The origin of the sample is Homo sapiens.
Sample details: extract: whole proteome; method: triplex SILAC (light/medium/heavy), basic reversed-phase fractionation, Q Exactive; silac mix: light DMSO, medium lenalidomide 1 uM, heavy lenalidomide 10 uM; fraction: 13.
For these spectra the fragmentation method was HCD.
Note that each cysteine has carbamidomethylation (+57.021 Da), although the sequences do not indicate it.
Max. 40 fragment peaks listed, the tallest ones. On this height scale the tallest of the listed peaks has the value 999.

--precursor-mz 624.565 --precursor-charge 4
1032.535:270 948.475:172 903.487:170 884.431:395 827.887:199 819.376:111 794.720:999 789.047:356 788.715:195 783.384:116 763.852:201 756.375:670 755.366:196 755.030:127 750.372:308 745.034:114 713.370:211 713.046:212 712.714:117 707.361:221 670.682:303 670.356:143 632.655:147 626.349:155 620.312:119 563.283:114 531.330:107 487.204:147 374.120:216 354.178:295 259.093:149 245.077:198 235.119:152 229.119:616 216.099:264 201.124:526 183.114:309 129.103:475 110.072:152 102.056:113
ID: LDEELKIQAQEDREKGQMPHT
Conf.: 0.90
Lower-ranked matches: none found
Modified residues: none | Formula: C104H171N31O38S | Calculated monoisotopic mass: 2494.2122 Da | Share of listed intensity explained: 59% | Cleavages seen: 9 of 20 | Protein match: Mitochondrial import inner membrane translocase subunit TIM16 (PAM16, Q9Y3D7) | Residues: 105-125 | Taxon: Homo sapiens | Observed mass: 2494.231 Da
Peak assignments: 102.056 y1-H2O | 110.072 imm(H) | 201.124 a2 | 229.119 b2 | 235.119 int. PH | 245.077 int. DE | 259.093 int. EE | 354.178 y3 | 374.120 int. DEE | 487.204 b4 | 620.312 parent-NH3⁴⁺ | 632.655 y16³⁺ | 670.356 y17³⁺ | 713.370 y18³⁺ | 756.375 y19³⁺ | 763.852 y13²⁺ | 794.720 y20³⁺ | 819.376 y14-NH3²⁺ | 827.887 y14²⁺ | 884.431 y15²⁺ | 948.475 y16²⁺